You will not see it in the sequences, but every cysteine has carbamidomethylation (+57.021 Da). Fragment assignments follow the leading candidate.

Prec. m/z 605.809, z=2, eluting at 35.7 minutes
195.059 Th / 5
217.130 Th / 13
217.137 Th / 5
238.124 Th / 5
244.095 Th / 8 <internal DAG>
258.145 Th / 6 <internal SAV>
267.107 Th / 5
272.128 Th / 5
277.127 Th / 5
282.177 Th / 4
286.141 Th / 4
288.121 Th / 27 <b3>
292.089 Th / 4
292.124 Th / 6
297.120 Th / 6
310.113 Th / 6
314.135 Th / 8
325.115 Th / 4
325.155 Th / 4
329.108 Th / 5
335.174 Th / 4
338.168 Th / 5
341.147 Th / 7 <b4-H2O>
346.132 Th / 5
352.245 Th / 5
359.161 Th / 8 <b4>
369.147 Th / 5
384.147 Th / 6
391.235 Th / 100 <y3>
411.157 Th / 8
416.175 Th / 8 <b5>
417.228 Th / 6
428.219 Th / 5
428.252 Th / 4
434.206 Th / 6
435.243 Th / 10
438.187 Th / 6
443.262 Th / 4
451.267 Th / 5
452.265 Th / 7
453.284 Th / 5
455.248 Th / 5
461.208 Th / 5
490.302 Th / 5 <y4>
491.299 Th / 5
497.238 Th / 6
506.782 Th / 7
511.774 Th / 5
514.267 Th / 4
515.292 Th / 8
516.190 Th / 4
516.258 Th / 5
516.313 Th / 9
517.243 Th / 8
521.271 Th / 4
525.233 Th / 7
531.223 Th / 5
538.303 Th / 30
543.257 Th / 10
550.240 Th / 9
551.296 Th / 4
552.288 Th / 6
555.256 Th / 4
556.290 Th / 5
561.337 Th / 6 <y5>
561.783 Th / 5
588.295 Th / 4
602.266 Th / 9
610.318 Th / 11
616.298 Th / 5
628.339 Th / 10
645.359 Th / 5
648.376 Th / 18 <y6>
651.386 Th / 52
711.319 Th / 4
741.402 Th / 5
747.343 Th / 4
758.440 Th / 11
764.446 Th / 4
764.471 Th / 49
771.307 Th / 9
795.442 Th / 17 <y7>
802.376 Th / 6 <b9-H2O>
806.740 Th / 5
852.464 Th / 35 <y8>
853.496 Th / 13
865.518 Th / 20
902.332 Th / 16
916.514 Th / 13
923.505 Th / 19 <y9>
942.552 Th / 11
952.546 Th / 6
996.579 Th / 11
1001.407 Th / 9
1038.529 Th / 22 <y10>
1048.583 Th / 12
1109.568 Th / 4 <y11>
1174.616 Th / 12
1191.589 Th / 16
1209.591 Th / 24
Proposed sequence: TADAGFSAVPFK (almost certain)
PTMs: none; Theoretical neutral mass: 1209.6030 Da; Bonds covered: 9 of 11; Stretches of unproven order: P10-K12
Probably mixed in: GSNSTLISYIR [z=2] - y3 451.267, y4 538.303, y5 651.386, y6 764.471, y7 865.518, y8 952.546

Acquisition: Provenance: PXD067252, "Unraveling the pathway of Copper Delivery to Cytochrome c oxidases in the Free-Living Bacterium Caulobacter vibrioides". The biological material was derived from Caulobacter vibrioides NA1000. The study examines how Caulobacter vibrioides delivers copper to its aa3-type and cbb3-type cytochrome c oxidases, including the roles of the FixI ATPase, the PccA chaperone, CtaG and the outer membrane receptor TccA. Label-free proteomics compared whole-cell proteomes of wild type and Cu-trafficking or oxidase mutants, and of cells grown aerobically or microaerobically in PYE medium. Sample conditions: strain: NA1000; material: whole cells. Proteins were cut into peptides with trypsin. Mass spectrometer used: timsTOF Pro.